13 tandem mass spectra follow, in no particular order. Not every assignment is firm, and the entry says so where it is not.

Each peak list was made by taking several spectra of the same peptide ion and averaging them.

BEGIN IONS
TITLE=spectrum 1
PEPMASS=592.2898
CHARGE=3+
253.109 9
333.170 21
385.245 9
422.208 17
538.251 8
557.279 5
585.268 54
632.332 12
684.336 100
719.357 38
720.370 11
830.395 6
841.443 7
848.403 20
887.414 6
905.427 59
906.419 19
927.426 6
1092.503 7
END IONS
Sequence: NHGIYVWGESWIN[+0.9840]AK
How sure: firm
Molecular formula: C83H115N21O23; Intensity explained: 90%; Bond coverage: 8 of 14
Peak annotations: 333.170 y3, 422.208 b4, 557.279 a5, 585.268 b5, 632.332 y5, 684.336 b6, 719.357 y6, 720.370 y6 isotope, 830.395 y7-18, 848.403 y7, 887.414 y8-18, 905.427 y8, 906.419 y8 isotope, 927.426 b8

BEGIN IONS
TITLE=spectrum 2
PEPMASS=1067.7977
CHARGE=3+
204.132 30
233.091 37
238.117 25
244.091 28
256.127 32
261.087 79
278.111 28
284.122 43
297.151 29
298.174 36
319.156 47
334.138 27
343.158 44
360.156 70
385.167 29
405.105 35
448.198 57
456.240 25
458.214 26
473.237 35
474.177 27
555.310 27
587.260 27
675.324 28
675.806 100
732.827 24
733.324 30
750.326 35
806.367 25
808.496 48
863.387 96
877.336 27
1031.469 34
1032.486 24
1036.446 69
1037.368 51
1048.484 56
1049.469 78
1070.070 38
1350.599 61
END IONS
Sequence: MEVLC[+57.0215]N[+0.9840]DC[+57.0215]PAGGVGIYNPGFWGMNIEDGK
How sure: tentative
Not ruled out: MEVLC[+57.0215]NDC[+57.0215]PAGGVGIYN[+0.9840]PGFWGMNIEDGK (tentative)
The peaks do not settle the modification site.
Peak annotations, assuming the first: 204.132 y2, 233.091 a2, 261.087 b2, 278.111 YN internal, 319.156 y3, 360.156 b3, 448.198 y4, 473.237 b4, 675.324 y6, 675.806 y12^2+, 732.827 y13^2+, 733.324 y13^2+ isotope, 806.367 y7, 863.387 y8, 1031.469 y9-18, 1032.486 y20-18^2+, 1049.469 y9, 1350.599 y12

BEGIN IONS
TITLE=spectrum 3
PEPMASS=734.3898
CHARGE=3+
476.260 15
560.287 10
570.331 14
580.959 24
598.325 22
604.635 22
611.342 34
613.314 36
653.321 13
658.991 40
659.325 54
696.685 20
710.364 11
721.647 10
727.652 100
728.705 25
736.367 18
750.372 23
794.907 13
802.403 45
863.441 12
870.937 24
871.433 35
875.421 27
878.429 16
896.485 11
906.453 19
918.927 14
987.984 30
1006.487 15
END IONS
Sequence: LLYAHGQLWLQQHHIMGR
How sure: firm
Molecular formula: C101H153N31O23S; Intensity explained: 68%; Bond coverage: 12 of 17
Peak annotations: 476.260 y4, 560.287 y9^2+, 570.331 a5, 598.325 b5, 604.635 y15^3+, 613.314 y5, 653.321 y10^2+, 658.991 y16^3+, 659.325 y16^3+ isotope, 696.685 y17^3+, 728.705 p-17^3+, 750.372 y6, 794.907 b13^2+, 802.403 y13^2+, 863.441 b14^2+, 870.937 y14^2+, 871.433 y14^2+ isotope, 878.429 y7, 896.485 b8, 906.453 y15^2+, 987.984 y16^2+, 1006.487 y8

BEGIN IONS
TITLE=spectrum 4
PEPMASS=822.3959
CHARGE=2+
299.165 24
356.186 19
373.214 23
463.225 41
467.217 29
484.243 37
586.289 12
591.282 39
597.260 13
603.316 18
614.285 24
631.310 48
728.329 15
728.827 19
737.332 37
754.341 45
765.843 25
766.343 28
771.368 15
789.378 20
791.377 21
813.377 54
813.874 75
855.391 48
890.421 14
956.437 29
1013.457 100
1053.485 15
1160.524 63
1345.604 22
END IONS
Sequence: LGQGQFGTTYQC[+57.0215]VGK
How sure: firm
Molecular formula: C71H110N20O23S; Intensity explained: 93%; Bond coverage: 11 of 14
Peak annotations: 299.165 b3, 356.186 b4, 463.225 y4, 467.217 b5-17, 484.243 b5, 591.282 y5, 603.316 a6, 614.285 b6-17, 631.310 b6, 728.329 y13-18^2+, 728.827 y13-18^2+ isotope, 737.332 y13^2+, 754.341 y6, 765.843 y14^2+, 766.343 y14^2+ isotope, 771.368 b8-18, 789.378 b8, 813.377 p-18^2+, 813.874 p-17^2+, 855.391 y7, 890.421 b9, 956.437 y8, 1013.457 y9, 1053.485 b10, 1160.524 y10, 1345.604 y12

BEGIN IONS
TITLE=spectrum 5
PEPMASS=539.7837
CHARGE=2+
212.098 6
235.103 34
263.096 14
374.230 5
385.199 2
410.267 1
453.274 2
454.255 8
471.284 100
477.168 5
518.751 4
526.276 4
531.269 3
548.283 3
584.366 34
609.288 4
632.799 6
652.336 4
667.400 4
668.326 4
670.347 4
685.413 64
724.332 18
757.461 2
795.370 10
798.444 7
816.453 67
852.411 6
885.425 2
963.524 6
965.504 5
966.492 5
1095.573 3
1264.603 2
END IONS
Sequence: N[+0.9840]FMTLPNIK
How sure: firm
Molecular formula: C49H79N11O14S; Intensity explained: 80%; Bond coverage: 6 of 8
Peak annotations: 212.098 PN internal, 235.103 a2, 263.096 b2, 374.230 y3, 453.274 y4-18, 454.255 y4-17, 471.284 y4, 477.168 b4-18, 531.269 p-17^2+, 584.366 y5, 667.400 y6-18, 685.413 y6, 798.444 y7-18, 816.453 y7, 963.524 y8

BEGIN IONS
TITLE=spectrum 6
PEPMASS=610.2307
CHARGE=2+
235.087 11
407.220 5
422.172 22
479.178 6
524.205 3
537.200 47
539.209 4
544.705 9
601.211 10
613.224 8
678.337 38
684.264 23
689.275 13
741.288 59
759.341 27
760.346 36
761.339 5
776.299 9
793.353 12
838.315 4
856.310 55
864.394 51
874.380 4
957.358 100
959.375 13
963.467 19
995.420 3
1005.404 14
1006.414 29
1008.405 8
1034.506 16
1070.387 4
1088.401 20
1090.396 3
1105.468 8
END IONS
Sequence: MMTDGFN[+0.9840]SC[+57.0215]R
How sure: firm
Molecular formula: C47H74N14O18S3; Intensity explained: 53%; Bond coverage: 7 of 9
Peak annotations: 235.087 a2, 422.172 y3, 479.178 y8^2+, 537.200 y4, 544.705 y9^2+, 601.211 p-18^2+, 684.264 y5, 741.288 y6, 838.315 y7-18, 856.310 y7, 957.358 y8, 1070.387 y9-18, 1088.401 y9

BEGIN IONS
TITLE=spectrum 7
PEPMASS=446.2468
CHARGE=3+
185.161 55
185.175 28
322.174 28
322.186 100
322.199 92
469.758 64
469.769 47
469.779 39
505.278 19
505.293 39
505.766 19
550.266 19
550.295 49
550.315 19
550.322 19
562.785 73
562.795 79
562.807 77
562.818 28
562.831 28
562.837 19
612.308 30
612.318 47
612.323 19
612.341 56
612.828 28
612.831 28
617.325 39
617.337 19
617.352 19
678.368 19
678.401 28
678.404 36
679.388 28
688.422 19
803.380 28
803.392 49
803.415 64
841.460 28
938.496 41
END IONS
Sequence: LVDAPYKLDFR
How sure: firm
Molecular formula: C63H97N15O17; Intensity explained: 37%; Bond coverage: 8 of 10
Peak annotations: 185.161 a2, 322.186 y2, 469.758 y7^2+, 505.278 y8^2+, 550.295 y4, 562.795 y9^2+, 612.323 y10^2+, 612.828 y10^2+ isotope, 612.831 y10^2+ isotope, 617.325 PYKLD internal, 678.401 y5, 841.460 y6, 938.496 y7

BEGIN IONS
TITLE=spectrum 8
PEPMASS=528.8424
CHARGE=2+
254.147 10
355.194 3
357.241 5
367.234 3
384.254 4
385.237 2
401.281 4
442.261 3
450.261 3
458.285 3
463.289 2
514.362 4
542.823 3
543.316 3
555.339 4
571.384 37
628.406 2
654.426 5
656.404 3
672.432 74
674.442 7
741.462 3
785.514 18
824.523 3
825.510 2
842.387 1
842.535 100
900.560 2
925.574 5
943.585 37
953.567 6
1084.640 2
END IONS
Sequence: LTGLTGLLIR
How sure: firm
Molecular formula: C48H89N13O13; Intensity explained: 87%; Bond coverage: 7 of 9
Peak annotations: 254.147 b3-18, 357.241 a4, 367.234 b4-18, 384.254 y3-17, 385.237 b4, 401.281 y3, 463.289 y9-18^2+, 514.362 y4, 543.316 b6, 571.384 y5, 654.426 y6-18, 672.432 y6, 785.514 y7, 824.523 y8-18, 825.510 y8-17, 842.535 y8, 925.574 y9-18, 943.585 y9

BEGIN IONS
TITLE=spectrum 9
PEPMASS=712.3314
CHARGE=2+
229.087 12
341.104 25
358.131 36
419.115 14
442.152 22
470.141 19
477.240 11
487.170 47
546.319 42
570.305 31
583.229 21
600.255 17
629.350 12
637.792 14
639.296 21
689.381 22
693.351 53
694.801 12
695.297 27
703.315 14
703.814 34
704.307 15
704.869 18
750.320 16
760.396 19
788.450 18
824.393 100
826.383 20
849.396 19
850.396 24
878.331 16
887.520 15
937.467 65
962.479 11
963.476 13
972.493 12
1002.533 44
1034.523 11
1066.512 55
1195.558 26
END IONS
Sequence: NNEELMM[+15.9949]SQAIK
How sure: firm
Molecular formula: C57H98N16O22S2; Intensity explained: 61%; Bond coverage: 6 of 11
Peak annotations: 229.087 b2, 341.104 b3-17, 358.131 b3, 470.141 b4-17, 487.170 b4, 546.319 y5, 583.229 b5-17, 600.255 b5, 629.350 y6-64, 693.351 y6, 703.315 p-18^2+, 703.814 p-17^2+, 704.307 p-17^2+ isotope, 760.396 y7-64, 824.393 y7, 878.331 b7, 937.467 y8, 1066.512 y9, 1195.558 y10

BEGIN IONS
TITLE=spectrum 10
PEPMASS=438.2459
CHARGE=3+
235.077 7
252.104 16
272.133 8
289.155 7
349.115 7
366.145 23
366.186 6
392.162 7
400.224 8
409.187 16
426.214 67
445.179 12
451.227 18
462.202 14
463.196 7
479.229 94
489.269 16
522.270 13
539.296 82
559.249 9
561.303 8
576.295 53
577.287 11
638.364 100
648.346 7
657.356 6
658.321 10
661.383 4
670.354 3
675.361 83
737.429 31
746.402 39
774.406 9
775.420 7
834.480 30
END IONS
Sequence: NHNIPVVLHNR
How sure: firm
Molecular formula: C57H93N21O15; Intensity explained: 69%; Bond coverage: 9 of 10
Peak annotations: 235.077 b2-17, 252.104 b2, 272.133 y2-17, 289.155 y2, 349.115 b3-17, 366.145 b3, 400.224 y10^3+, 409.187 y3-17, 426.214 y3, 451.227 a4, 462.202 b4-17, 479.229 b4, 522.270 y4-17, 539.296 y4, 559.249 b5-17, 638.364 y5, 658.321 b6-17, 737.429 y6, 774.406 b7, 775.420 b7 isotope, 834.480 y7

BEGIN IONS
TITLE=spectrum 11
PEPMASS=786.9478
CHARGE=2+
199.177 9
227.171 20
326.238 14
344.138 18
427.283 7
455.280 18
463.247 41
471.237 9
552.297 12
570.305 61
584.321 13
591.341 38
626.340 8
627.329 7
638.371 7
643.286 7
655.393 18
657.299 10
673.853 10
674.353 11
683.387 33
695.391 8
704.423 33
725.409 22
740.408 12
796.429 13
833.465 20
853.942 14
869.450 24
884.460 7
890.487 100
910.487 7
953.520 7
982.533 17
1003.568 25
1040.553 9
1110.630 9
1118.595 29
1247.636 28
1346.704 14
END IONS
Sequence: LLVEDIGELKPTVF
How sure: firm
Molecular formula: C74H121N15O22; Intensity explained: 82%; Bond coverage: 9 of 13
Peak annotations: 199.177 a2, 227.171 b2, 326.238 b3, 344.138 VED internal, 427.283 a4, 455.280 b4, 463.247 y4, 552.297 b5-18, 570.305 b5, 591.341 y5, 655.393 a6, 673.853 y12^2+, 674.353 y12^2+ isotope, 683.387 b6, 695.391 b13-18^2+, 704.423 y6, 740.408 b7, 833.465 y7, 869.450 b8, 890.487 y8, 982.533 b9, 1003.568 y9, 1110.630 b10, 1118.595 y10, 1247.636 y11, 1346.704 y12

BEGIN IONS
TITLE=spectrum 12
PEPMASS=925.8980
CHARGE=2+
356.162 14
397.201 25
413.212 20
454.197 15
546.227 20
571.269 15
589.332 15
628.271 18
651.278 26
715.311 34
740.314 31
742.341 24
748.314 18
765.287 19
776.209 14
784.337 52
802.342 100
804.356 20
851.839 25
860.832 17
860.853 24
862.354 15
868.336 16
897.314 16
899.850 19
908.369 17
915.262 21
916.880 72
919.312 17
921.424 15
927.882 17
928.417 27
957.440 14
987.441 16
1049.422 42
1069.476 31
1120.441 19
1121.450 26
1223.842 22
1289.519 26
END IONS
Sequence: PADLSGSSSPSTDSSDNNI
How sure: good
Molecular formula: C72H115N21O36; Intensity explained: 40%; Bond coverage: 5 of 18
Peak annotations: 397.201 b4, 628.271 b7, 715.311 b8, 784.337 b9-18, 802.342 b9, 916.880 p-18^2+, 1049.422 y10, 1069.476 b12-18, 1289.519 b14

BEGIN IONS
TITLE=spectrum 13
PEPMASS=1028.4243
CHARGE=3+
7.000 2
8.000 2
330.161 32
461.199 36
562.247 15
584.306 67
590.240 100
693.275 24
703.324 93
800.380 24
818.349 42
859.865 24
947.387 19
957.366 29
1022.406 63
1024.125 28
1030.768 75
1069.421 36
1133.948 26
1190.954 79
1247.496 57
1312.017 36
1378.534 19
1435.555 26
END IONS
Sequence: LTDMEIDEC[+57.0215]EETTMHDVNNIEEEMR
How sure: good
Molecular formula: C122H195N33O52S4; Intensity explained: 65%; Bond coverage: 8 of 24
Peak annotations: 330.161 b3, 461.199 b4, 562.247 a5, 590.240 b5, 693.275 y5, 703.324 b6, 818.349 b7, 859.865 y14^2+, 947.387 b8, 1022.406 p-18^3+, 1190.954 y19^2+, 1247.496 y20^2+, 1312.017 y21^2+

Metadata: Taxonomy: Zea mays. For these spectra the fragmentation method was CID.